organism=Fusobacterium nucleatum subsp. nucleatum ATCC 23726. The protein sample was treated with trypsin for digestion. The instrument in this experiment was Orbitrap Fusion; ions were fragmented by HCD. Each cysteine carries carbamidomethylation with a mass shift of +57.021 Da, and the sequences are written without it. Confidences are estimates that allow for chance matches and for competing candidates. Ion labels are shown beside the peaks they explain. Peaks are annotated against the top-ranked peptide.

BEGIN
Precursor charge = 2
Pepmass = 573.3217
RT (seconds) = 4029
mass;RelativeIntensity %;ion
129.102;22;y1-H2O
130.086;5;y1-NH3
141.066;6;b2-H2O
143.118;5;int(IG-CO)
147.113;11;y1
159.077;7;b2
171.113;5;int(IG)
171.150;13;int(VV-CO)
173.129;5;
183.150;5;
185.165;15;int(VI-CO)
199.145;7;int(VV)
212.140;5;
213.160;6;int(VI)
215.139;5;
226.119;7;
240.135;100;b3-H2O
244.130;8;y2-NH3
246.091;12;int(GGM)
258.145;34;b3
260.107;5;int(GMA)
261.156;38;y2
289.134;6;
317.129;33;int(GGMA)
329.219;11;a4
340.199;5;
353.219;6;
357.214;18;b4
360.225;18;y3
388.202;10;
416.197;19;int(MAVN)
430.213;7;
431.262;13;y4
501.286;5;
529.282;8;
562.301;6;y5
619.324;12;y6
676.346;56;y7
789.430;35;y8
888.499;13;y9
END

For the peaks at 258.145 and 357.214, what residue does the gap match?
Observed 99.069, residue mass 99.068, matched to valine (V).

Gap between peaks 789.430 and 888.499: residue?
The step is 99.069; valine (V) has residue mass 99.068 and matches it.

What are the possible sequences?
- GTVVIGGMAVNK 0.99

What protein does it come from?
Oxidoreductase, NAD-binding domain protein (wlbA, D5RFG6), residues 259 to 270.

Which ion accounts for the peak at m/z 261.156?
The ion at m/z 261.156 is y2, corresponding to the last 2 residues (NK), charge 1+.

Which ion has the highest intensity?
The signal at m/z 240.135 is annotated b3-H2O: the first 3 residues (GTV), charge 1+ after loss of water.